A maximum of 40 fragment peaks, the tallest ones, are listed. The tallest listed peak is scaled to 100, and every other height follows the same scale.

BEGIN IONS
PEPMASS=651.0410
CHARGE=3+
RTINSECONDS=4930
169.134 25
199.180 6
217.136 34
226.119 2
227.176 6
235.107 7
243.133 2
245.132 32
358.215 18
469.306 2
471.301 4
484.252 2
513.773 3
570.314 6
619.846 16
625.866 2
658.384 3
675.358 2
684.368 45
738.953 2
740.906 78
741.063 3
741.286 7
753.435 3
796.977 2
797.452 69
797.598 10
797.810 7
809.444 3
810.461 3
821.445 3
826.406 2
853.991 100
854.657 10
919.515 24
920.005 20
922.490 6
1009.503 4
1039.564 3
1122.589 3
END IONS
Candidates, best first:
1. LMLLLEVISGERLPRPD (99%)
Modifications: none
Elemental formula: C87H151N23O25S
Calculated monoisotopic mass: 1950.0972 Da
Precursor mass error: +2.0 ppm
Matched intensity: 79%
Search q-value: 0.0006
Organism: Mus musculus
Precursor neutral mass: 1950.101 Da
Residues whose order the peaks leave open: S9-E11, R12-L13, P14-D17
Matched peaks: 484.252: y4, 753.435: y6, 513.773: y9^2, 570.314: y10^2, 619.846: y11^2, 684.368: y12^2, 740.906: y13^2, 797.452: y14^2, 853.991: y15^2, 919.515: y16^2, 245.132: b2, 358.215: b3, 471.301: b4, 1009.503: y9-17, 1122.589: y10-17, 675.358: y12-18^2, 217.136: a2, 199.180: int LL-28, 227.176: int LL, 243.133: int LE, 469.306: int LLLE

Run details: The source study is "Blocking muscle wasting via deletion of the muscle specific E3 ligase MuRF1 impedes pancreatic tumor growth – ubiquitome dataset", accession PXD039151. Origin (species): Mus musculus. The sample: material: tibialis anterior muscle (pooled); extract: diGly (K-ε-GG) ubiquitin remnant peptide enrichment. Digestion: trypsin. Data were collected with HCD fragmentation on Orbitrap Fusion Lumos.